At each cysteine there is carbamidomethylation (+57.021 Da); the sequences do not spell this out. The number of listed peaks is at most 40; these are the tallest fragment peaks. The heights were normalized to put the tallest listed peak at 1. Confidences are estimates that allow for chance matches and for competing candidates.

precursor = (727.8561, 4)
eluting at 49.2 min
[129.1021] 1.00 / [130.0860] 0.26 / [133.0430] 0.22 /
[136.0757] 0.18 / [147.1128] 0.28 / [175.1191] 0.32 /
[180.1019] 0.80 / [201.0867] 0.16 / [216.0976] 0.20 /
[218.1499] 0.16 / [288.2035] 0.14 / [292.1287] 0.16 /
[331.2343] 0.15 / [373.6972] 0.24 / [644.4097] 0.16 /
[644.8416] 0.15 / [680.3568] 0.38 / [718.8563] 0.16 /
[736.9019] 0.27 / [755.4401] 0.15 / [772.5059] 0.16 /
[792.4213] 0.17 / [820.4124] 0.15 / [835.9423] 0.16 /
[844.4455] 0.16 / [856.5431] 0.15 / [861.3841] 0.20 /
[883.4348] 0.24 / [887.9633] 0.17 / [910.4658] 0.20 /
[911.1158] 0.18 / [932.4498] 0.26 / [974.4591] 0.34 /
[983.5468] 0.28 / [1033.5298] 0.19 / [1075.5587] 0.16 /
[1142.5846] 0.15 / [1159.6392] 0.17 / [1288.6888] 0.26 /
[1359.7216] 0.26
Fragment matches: {"y1-H2O+": 129.1021, "y1-NH3+": 130.0860, "immonium C(cam)": 133.0430, "y1+": 147.1128, "int AE": 201.0867, "int SQ": 216.0976, "y2+": 218.1499, "y3+": 331.2343, "y6+": 644.4097, "y11++": 644.8416, "y12++": 680.3568, "y13++": 736.9019, "y7+": 772.5059, "y14-NH3++": 792.4213, "y15-NH3++": 835.9423, "y15++": 844.4455, "y23+++": 883.4348, "y16++": 887.9633, "b8-CH4SO+": 910.4658, "y24+++": 932.4498, "b8+": 974.4591, "y10+": 1159.6392, "y12+": 1359.7216}
Plausible peptides: {"LM[Oxidation]EDRIAECSSQLAEEEEKAKNLAK": "near certain, 99%"}
Mods: oxidation on M2; Formula: C119H202N34O46S2; Error: -0.0 ppm; Neutral mass: 2907.395 Da

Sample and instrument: Sample species: Homo sapiens. Proteolytic enzyme: trypsin. Fragmentation technique: HCD.